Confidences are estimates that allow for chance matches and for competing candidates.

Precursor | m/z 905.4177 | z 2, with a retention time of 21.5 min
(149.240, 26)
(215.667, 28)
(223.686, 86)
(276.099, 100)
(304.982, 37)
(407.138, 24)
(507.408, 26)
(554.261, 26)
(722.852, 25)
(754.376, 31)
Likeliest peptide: M[+15.9949]QMPSSAGLHPTGHQSK
ID confidence: 0.60
Observed mass: 1808.821 Da
Fragment ions:
276.099  b2
754.376  y7
407.138  b3

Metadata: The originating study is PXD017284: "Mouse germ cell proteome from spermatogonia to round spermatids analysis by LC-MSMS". The sample material stems from Mus musculus. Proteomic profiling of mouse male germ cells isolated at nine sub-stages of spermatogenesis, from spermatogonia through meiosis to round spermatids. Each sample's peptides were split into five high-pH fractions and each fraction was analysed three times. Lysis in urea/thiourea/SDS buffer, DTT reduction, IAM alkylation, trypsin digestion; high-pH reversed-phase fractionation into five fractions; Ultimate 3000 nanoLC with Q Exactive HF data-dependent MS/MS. Conditions of this sample: material: male germ cells; fraction: fraction 4. Digestion was done with trypsin. Tandem mass spectra were obtained on Q Exactive HF by means of HCD fragmentation.